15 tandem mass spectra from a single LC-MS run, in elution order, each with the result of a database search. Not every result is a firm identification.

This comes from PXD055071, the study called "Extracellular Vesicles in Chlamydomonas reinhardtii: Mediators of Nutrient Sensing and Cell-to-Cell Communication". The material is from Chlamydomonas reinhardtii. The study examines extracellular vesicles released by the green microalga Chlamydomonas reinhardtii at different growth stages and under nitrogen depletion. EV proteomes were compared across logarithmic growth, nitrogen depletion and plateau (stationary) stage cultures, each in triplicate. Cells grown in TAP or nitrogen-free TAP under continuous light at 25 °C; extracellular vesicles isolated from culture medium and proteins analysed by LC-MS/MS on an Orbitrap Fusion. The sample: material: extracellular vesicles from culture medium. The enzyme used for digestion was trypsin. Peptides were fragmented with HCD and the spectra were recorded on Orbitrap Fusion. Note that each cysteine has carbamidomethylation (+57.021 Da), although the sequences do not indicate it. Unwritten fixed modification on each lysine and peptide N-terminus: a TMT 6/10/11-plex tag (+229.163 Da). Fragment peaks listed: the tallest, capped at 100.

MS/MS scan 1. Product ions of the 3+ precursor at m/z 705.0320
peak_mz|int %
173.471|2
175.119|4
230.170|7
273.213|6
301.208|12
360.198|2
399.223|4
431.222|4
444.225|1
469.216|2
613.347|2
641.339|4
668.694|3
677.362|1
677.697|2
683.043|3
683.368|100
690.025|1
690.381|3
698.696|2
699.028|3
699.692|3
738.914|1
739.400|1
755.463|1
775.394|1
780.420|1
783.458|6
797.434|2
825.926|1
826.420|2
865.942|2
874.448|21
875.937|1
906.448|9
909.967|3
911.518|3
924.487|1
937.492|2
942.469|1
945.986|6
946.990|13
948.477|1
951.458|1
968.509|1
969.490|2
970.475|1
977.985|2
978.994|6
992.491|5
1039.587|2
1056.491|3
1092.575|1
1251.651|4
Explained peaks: 175.119 is y_1, 230.170 is intact tag, 273.213 is a_1, 301.208 is b_1, 360.198 is y_3, 399.223 is y_7-CH4SO²⁺, 431.222 is y_7²⁺, 444.225 is y_4-NH3, 613.347 is b_5, 641.339 is y_6-CH4SO, 683.368 is precursor-CH4SO³⁺, 698.696 is precursor-H2O³⁺, 699.028 is precursor-NH3³⁺, 755.463 is a_7, 783.458 is b_7, 797.434 is y_7-CH4SO, 826.420 is b_14²⁺, 874.448 is y_17-CH4SO²⁺, 906.448 is y_17²⁺, 911.518 is b_8, 969.490 is b_17²⁺, 1039.587 is b_9, 1056.491 is y_9-NH3, 1251.651 is b_11
Leading candidate: APTGGAVQQPDRPM[+15.9949]TGQR isolated at M+1
Confidence: strong
Competing matches: APTGGAVQQPDRP[+15.9949]MTGQR isolated at M+1 (very weak)
The peaks do not settle the modification site.
Chemical formula: C84[13C]4H147N28[15N]O29S
Measured neutral mass: 2112.074 Da (M+1 peak)

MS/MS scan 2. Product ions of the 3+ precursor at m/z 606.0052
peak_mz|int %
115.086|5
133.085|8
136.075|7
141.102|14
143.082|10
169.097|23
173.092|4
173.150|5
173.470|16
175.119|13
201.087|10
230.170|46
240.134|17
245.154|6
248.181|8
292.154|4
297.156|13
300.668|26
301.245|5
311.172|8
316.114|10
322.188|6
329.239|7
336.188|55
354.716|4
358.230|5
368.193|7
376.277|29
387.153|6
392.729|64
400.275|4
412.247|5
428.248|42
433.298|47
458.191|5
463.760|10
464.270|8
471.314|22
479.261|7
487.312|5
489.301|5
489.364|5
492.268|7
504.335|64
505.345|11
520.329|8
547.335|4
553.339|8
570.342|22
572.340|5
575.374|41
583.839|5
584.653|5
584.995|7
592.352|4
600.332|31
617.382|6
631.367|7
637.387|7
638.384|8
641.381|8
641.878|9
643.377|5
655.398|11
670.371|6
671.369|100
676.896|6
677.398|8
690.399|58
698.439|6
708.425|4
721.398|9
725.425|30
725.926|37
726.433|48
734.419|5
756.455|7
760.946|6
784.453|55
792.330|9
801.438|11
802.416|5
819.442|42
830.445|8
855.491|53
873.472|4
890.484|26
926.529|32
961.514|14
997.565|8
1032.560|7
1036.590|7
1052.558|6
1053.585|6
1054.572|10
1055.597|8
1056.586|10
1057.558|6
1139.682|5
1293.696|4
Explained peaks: none made
Leading candidate: no confident match
Measured neutral mass: 1814.994 Da

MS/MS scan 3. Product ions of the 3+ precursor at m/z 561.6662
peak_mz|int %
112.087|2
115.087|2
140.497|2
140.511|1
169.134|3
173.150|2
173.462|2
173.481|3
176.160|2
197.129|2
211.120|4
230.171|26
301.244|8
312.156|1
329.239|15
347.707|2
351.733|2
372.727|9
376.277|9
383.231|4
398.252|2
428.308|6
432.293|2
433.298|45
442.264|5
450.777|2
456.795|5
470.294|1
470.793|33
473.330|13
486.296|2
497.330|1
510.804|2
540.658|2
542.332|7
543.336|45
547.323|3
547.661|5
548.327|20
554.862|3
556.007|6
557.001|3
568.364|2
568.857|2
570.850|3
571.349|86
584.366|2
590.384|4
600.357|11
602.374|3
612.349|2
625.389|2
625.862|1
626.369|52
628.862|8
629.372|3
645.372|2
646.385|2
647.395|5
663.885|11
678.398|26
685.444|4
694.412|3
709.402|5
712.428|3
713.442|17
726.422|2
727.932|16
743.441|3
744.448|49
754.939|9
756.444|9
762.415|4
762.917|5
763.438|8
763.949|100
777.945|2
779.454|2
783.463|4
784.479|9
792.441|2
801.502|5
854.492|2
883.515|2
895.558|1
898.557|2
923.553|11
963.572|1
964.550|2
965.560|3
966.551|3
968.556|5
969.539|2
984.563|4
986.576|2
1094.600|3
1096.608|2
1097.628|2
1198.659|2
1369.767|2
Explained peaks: 230.171 is intact tag, 301.244 is a_1, 329.239 is b_1, 376.277 is y_1, 442.264 is y_6-NH3²⁺, 450.777 is y_6²⁺, 473.330 is y_2, 486.296 is y_7²⁺, 497.330 is b_3, 568.364 is b_4, 584.366 is y_3-H2O, 602.374 is y_3, 625.389 is b_5, 694.412 is b_6-H2O, 712.428 is b_6, 783.463 is b_7, 854.492 is b_8, 883.515 is y_6-NH3, 1097.628 is y_9-H2O
Leading candidate: VPAAGSAANIQ[+0.9840]PK
Confidence: moderate
Competing matches: VPAAGSAAN[+0.9840]IQPK (very weak)
The peaks do not settle the modification site.
Measured neutral mass: 1681.977 Da

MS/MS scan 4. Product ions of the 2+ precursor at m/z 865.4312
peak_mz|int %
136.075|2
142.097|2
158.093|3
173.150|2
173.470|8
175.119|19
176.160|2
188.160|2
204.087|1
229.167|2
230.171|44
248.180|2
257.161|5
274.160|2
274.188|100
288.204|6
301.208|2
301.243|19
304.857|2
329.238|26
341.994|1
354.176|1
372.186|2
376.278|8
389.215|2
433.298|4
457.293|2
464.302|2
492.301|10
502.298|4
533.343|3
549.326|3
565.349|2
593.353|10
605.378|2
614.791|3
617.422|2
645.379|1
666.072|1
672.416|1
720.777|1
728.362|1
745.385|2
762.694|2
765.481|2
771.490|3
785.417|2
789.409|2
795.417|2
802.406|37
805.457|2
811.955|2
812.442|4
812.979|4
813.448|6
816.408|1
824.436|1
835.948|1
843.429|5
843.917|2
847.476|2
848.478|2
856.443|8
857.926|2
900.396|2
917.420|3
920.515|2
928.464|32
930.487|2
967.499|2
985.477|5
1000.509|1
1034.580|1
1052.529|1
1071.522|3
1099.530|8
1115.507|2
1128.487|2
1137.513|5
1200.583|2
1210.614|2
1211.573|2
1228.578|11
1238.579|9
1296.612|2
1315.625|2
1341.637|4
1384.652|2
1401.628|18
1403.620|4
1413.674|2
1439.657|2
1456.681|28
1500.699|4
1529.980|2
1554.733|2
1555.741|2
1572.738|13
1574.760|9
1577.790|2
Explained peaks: none made
Leading candidate: no reliable match
Measured neutral mass: 1728.848 Da

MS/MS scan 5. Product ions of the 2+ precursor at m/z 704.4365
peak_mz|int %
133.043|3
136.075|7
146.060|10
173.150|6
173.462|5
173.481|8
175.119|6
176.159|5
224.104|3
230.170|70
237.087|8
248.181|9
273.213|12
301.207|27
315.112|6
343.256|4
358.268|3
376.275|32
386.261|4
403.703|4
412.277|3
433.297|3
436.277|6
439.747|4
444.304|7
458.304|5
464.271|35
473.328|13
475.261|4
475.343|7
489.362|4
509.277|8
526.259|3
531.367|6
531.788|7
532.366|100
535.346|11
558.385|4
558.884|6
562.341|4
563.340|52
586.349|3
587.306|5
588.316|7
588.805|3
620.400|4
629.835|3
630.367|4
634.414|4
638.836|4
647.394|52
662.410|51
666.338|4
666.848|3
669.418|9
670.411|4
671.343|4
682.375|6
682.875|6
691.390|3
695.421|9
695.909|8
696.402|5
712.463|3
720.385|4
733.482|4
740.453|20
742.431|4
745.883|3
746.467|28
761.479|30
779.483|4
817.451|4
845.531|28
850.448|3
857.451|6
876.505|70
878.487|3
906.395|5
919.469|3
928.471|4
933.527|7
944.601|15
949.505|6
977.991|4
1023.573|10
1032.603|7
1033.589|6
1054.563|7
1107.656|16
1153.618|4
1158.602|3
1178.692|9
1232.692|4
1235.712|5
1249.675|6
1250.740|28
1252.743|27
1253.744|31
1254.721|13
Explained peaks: 136.075 is Imm-Y, 230.170 is intact tag, 273.213 is a_1, 301.207 is b_1, 358.268 is y_1-H2O, 376.275 is y_1, 436.277 is a_2, 464.271 is b_2, 475.343 is y_2, 532.366 is y_3, 535.346 is a_3, 563.340 is b_3, 630.367 is y_4-NH3, 634.414 is a_4, 647.394 is y_4, 662.410 is b_4, 733.482 is a_5, 746.467 is y_5, 761.479 is b_5, 845.531 is y_6, 876.505 is b_6, 933.527 is b_7, 944.601 is y_7, 1032.603 is b_8, 1107.656 is y_8
Leading candidate: AYVVVN[+0.9840]GVK
Confidence: very strong
Chemical formula: C60[13C]8H112N12[15N]2O17
Measured neutral mass: 1406.858 Da

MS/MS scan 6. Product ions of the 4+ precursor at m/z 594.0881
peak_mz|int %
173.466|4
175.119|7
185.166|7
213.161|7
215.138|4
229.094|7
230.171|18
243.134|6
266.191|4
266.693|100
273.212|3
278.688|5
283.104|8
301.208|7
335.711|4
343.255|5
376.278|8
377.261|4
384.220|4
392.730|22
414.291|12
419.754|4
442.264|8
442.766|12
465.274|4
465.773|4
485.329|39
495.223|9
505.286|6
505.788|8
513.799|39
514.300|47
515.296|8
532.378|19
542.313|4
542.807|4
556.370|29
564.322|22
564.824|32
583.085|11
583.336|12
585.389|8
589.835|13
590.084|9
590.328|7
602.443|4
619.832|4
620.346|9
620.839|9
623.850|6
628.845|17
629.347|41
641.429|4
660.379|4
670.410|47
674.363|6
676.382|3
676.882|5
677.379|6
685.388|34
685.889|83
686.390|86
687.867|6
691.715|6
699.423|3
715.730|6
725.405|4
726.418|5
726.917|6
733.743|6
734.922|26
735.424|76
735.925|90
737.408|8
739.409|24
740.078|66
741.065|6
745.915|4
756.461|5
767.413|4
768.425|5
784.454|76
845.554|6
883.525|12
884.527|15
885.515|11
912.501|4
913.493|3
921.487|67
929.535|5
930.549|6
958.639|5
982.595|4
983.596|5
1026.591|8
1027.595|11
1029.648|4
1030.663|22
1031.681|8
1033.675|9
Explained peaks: 175.119 is y_1, 230.171 is intact tag, 266.693 is y_2²⁺, 273.212 is a_1, 301.208 is b_1, 414.291 is b_2, 465.274 is y_6²⁺, 485.329 is b_3, 495.223 is int(PPNAD), 505.286 is y_7-NH3²⁺, 513.799 is y_7²⁺, 514.300 is y_7²⁺ iso1, 532.378 is y_2, 556.370 is b_4, 564.322 is y_8²⁺, 589.835 is precursor-NH3⁴⁺, 590.084 is precursor-NH3⁴⁺ iso1, 670.410 is b_5, 687.867 is y_10-NH3²⁺, 691.715 is y_17³⁺, 745.915 is y_11²⁺, 756.461 is a_6, 784.454 is b_6, 883.525 is b_7, 929.535 is y_6, 982.595 is b_8, 983.596 is b_8 iso1, 1026.591 is y_7
Leading candidate: AIAANNVVLETPPNADKR + a sodium ion in place of a proton (+21.982 Da) (site open)
Confidence: strong
Measured neutral mass: 2372.323 Da

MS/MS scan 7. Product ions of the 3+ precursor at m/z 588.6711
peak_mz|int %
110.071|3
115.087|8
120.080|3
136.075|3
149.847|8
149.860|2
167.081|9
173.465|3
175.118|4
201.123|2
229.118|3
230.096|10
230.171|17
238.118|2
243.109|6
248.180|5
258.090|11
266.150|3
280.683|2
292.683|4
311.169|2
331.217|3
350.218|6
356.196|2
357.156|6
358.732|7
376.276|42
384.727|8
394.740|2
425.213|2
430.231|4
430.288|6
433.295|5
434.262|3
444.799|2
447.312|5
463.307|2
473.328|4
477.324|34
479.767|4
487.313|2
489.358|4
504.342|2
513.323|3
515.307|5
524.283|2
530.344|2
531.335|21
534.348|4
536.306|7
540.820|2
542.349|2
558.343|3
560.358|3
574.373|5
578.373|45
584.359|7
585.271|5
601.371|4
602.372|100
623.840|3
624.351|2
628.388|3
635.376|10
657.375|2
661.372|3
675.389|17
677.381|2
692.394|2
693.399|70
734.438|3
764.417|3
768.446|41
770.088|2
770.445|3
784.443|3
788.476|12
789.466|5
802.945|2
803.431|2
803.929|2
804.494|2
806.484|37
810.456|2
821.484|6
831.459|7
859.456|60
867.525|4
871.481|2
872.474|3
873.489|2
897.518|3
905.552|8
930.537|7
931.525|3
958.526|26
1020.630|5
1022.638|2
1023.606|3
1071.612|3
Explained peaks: 201.123 is int(VT), 229.118 is int(LD), 230.096 is int(PC-CO), 230.171 is intact tag, 258.090 is int(PC), 280.683 is y_3-H2O²⁺, 331.217 is b_1, 376.276 is y_1, 394.740 is y_5-H2O²⁺, 430.288 is b_2, 477.324 is y_2, 513.323 is b_3-H2O, 531.335 is b_3, 560.358 is y_3-H2O, 578.373 is y_3, 584.359 is b_4-H2O, 585.271 is int(PCVLD), 602.372 is b_4, 675.389 is y_4-H2O, 693.399 is y_4, 788.476 is y_5-H2O, 806.484 is y_5, 831.459 is a_6, 859.456 is b_6, 905.552 is y_6, 958.526 is b_7, 1071.612 is b_8
Leading candidate: TVTAPCVLDTTK
Confidence: very strong
Chemical formula: C71[13C]8H136N16[15N]2O24S
Measured neutral mass: 1762.991 Da

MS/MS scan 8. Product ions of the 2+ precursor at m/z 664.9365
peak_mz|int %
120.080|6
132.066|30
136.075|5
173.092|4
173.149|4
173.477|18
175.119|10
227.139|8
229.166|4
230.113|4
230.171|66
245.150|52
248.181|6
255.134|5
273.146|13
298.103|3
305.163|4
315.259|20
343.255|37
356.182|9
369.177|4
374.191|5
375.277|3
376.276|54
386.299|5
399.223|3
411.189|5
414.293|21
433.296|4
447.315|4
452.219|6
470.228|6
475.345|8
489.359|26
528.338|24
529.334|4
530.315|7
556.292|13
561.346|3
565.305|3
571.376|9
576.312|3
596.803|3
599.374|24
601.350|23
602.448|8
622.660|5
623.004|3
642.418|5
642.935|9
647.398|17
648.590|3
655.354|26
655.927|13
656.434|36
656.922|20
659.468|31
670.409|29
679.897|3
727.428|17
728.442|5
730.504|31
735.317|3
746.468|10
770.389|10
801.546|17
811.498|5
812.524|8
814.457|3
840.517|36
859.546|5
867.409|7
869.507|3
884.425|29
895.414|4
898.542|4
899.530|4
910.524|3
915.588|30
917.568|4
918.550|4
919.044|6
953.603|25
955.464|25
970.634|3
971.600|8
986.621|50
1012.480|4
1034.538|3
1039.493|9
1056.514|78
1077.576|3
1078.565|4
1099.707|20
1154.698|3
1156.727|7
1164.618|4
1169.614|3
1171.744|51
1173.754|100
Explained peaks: 230.171 is intact tag, 315.259 is a_1, 343.255 is b_1, 376.276 is y_1, 386.299 is a_2, 414.293 is b_2, 489.359 is y_2, 528.338 is b_3, 571.376 is a_4, 599.374 is b_4, 602.448 is y_3, 642.418 is a_5, 655.927 is precursor-H2O²⁺, 656.434 is precursor-NH3²⁺, 659.468 is y_4, 670.409 is b_5, 727.428 is b_6, 730.504 is y_5, 801.546 is y_6, 812.524 is a_7, 840.517 is b_7, 915.588 is y_7, 953.603 is b_8, 986.621 is y_8
Leading candidate: LANAAGLIK
Confidence: very strong
Chemical formula: C55[13C]8H111N13[15N]2O15
Measured neutral mass: 1327.858 Da

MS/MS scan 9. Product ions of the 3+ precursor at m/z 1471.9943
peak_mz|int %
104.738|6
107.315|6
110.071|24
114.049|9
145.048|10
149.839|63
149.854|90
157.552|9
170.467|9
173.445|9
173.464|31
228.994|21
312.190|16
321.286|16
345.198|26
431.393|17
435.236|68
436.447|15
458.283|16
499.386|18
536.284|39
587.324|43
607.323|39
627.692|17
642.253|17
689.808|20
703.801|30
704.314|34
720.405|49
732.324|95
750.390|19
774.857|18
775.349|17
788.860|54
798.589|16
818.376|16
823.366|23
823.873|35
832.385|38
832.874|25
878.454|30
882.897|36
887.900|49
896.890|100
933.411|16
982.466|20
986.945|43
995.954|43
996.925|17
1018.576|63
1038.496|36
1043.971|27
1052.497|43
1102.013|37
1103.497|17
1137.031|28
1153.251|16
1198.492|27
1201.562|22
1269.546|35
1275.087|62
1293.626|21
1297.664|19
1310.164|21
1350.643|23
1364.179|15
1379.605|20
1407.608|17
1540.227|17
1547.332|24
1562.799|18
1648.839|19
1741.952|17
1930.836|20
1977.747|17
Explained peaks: 110.071 is Imm-H, 312.190 is int(PTL), 345.198 is b_1, 435.236 is y_3, 458.283 is b_2, 536.284 is y_4, 587.324 is b_3, 607.323 is y_5, 703.801 is b_9²⁺, 720.405 is y_6, 732.324 is b_10²⁺, 750.390 is b_4, 788.860 is b_11²⁺, 823.366 is b_12-H2O²⁺, 823.873 is b_12-NH3²⁺, 832.385 is b_12²⁺, 878.454 is b_5, 887.900 is b_13-H2O²⁺, 896.890 is b_13²⁺, 933.411 is y_16²⁺, 986.945 is b_15-H2O²⁺, 995.954 is b_15²⁺, 1018.576 is y_9, 1038.496 is b_6, 1043.971 is b_16-NH3²⁺, 1052.497 is b_16²⁺, 1102.013 is b_17²⁺, 1137.031 is b_18-NH3²⁺, 1198.492 is b_7, 1201.562 is b_19-NH3²⁺, 1269.546 is b_8, 1293.626 is y_11, 1350.643 is y_12, 1930.836 is b_32-NH3²⁺
Leading candidate: DLEYQCCAHGLSEPTLVSEEPEQ[+0.9840]CGCDANILATPYR isolated at M+1
Confidence: strong
Competing matches: DLEYQCCAHGLSEPTLVSEEPEQCGCDANILATPYR isolated at M+2 (very weak)
A deamidated peptide is hard to tell from a heavier isotope of the unmodified one.
Chemical formula: C182[13C]4H287N48[15N]O67S4
Measured neutral mass: 4412.961 Da (M+1 peak)

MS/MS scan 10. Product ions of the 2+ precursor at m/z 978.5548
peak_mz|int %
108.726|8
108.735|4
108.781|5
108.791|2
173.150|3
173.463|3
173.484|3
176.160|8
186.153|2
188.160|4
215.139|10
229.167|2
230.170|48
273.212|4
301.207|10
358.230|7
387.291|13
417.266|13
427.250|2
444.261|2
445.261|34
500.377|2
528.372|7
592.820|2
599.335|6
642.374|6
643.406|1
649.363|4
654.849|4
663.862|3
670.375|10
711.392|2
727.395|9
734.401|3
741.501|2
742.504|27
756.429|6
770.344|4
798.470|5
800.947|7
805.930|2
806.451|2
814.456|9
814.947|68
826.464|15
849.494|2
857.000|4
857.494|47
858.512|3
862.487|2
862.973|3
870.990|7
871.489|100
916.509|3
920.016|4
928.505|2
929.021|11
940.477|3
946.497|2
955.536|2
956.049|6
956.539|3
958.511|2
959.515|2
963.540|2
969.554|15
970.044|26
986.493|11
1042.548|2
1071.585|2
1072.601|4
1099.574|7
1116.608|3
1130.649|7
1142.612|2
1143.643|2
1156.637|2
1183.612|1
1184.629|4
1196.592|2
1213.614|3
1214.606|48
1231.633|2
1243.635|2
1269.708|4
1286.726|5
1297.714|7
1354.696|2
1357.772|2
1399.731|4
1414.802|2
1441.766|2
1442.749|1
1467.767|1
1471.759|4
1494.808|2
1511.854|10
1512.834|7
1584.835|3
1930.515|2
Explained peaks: none made
Leading candidate: no confident match
Measured neutral mass: 1955.095 Da

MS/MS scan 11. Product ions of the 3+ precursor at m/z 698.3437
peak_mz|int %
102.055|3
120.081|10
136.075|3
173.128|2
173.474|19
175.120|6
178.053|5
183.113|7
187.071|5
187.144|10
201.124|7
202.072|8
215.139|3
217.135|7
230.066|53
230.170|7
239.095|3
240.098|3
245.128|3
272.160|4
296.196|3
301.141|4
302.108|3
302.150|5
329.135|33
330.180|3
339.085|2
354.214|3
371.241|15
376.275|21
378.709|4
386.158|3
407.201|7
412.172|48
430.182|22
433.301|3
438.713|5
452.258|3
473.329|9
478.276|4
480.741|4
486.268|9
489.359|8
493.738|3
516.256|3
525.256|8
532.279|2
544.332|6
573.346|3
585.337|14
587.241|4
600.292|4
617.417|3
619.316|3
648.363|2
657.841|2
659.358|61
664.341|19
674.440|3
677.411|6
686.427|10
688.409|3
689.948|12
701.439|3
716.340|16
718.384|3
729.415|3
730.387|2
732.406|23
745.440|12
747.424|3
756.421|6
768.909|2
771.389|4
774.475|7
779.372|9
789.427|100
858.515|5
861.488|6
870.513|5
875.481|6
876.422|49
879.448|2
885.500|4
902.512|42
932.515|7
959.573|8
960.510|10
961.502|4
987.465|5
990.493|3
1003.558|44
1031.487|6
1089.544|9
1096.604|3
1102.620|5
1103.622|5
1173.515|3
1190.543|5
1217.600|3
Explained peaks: 102.055 is Imm-E, 120.081 is Imm-F, 175.120 is y_1, 230.170 is intact tag, 302.150 is int(PFG), 438.713 is y_7²⁺, 478.276 is y_3, 493.738 is y_8-H2O²⁺, 544.332 is b_3, 659.358 is b_4, 664.341 is y_5, 756.421 is b_5, 779.372 is y_6, 876.422 is y_7, 960.510 is b_7, 987.465 is y_8-NH3, 1089.544 is b_8, 1173.515 is y_10-NH3, 1190.543 is y_10, 1217.600 is b_9
Leading candidate: SNLDPFGEQPDGELW[+3.9949]R
Confidence: strong
Chemical formula: C89[13C]4H138N23[15N]O31
Measured neutral mass: 2092.009 Da

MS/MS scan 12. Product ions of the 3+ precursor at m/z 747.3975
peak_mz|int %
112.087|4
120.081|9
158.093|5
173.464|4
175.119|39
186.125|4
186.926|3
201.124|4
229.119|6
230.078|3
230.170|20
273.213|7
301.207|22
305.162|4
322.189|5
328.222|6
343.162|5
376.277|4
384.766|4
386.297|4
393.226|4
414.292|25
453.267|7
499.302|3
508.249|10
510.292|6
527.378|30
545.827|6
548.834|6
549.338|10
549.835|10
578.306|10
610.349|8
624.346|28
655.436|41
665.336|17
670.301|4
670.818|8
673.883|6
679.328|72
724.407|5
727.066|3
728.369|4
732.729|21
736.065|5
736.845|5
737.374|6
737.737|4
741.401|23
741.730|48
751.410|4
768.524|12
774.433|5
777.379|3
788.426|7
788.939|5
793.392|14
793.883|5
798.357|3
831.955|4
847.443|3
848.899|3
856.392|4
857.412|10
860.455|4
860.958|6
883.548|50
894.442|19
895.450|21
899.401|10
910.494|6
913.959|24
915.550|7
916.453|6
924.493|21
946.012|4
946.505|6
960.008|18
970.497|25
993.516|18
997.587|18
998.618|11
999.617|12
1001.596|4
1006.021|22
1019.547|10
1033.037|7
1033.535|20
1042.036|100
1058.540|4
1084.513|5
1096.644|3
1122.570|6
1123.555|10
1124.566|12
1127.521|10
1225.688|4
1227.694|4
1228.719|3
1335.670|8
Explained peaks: 112.087 is Imm-R-NH3, 120.081 is Imm-F, 158.093 is y_1-NH3, 175.119 is y_1, 201.124 is int(VT), 229.119 is int(LD), 230.078 is int(DN), 230.170 is intact tag, 273.213 is a_1, 301.207 is b_1, 305.162 is y_2-NH3, 322.189 is y_2, 343.162 is int(LDN), 386.297 is a_2, 393.226 is y_3, 414.292 is b_2, 527.378 is b_3, 578.306 is y_5, 655.436 is b_4, 665.336 is y_6, 670.818 is y_12-NH3²⁺, 679.328 is y_12²⁺, 736.845 is y_13²⁺, 741.401 is precursor-H2O³⁺, 741.730 is precursor-NH3³⁺, 768.524 is b_5, 793.392 is y_7, 848.899 is y_15-NH3²⁺, 857.412 is y_15²⁺, 883.548 is b_6, 894.442 is y_8, 895.450 is y_8 iso1, 913.959 is y_16²⁺, 970.497 is y_17²⁺, 993.516 is y_9, 997.587 is b_7, 1096.644 is b_8, 1127.521 is y_10-NH3
Leading candidate: ALLQLDNVEVTQSGQAFR plus a sodium ion in place of a proton (+21.982 Da), site not determined
Confidence: strong
Measured neutral mass: 2239.171 Da

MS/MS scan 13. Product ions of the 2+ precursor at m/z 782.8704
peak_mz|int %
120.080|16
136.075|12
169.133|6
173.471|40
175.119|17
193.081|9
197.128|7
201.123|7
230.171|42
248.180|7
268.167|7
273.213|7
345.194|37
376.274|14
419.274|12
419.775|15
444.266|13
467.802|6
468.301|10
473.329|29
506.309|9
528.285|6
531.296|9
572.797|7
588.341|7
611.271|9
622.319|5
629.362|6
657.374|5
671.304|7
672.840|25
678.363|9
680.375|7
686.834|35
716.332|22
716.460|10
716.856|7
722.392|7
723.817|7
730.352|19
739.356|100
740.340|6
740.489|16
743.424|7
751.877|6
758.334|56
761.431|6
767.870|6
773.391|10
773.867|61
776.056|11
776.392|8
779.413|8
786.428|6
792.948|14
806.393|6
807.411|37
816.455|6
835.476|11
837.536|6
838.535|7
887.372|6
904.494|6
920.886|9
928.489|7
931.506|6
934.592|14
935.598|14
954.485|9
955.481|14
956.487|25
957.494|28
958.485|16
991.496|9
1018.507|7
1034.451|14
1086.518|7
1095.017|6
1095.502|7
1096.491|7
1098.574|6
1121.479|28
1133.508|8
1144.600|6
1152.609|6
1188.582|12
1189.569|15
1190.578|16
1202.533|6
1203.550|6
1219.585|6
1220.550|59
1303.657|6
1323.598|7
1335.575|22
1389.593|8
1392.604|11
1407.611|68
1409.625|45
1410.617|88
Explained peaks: 120.080 is Imm-F, 193.081 is y_2, 230.171 is intact tag, 268.167 is int(PVA), 345.194 is b_1, 444.266 is b_2, 531.296 is b_3, 611.271 is y_6, 678.363 is b_4, 758.334 is y_7, 773.867 is precursor-H2O²⁺, 779.413 is a_5, 807.411 is b_5, 887.372 is y_8, 954.485 is b_6, 1034.451 is y_9, 1121.479 is y_10, 1202.533 is y_11-H2O, 1220.550 is y_11
Leading candidate: DVSFEFPVAESS with a sodium ion in place of a proton (+21.982 Da); the site is not settled
Confidence: strong
Measured neutral mass: 1563.726 Da

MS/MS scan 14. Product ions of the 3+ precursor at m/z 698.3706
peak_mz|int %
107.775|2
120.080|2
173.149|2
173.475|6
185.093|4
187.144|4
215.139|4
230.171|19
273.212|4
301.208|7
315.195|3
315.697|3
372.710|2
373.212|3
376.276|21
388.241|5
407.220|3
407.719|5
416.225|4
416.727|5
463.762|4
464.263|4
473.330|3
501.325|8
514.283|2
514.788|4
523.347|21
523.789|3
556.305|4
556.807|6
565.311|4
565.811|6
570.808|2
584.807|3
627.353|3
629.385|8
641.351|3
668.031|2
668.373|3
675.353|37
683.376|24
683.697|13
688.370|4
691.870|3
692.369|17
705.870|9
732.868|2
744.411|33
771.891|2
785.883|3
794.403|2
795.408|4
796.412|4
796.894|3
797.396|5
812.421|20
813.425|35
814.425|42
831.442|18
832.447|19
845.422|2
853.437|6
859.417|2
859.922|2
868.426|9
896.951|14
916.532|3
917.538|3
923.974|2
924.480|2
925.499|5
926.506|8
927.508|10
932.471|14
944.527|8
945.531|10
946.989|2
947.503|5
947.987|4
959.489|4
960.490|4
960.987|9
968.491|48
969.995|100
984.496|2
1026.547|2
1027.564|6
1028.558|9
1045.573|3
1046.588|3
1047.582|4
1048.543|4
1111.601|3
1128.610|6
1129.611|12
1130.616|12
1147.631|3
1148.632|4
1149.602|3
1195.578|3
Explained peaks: none made
Leading candidate: not identified
Measured neutral mass: 2092.090 Da

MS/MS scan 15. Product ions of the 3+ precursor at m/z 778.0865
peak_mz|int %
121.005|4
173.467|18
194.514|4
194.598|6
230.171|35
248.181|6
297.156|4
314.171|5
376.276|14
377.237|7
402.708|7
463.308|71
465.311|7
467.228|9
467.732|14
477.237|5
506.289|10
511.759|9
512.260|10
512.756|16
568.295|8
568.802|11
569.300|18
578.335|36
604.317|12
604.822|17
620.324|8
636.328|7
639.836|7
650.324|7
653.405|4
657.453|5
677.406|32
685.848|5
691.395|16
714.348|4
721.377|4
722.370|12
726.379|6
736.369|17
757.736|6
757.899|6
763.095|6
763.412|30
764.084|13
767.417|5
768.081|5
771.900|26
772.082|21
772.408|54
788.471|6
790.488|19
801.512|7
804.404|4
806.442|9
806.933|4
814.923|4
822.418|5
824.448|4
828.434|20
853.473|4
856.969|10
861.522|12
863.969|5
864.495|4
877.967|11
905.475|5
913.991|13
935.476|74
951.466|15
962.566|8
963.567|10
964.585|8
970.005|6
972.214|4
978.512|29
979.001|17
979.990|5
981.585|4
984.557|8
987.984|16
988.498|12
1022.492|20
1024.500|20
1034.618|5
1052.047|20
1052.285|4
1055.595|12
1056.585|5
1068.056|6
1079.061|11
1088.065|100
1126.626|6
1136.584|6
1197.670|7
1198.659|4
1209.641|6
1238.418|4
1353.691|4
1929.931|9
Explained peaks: none made
Leading candidate: unidentified
Measured neutral mass: 2331.238 Da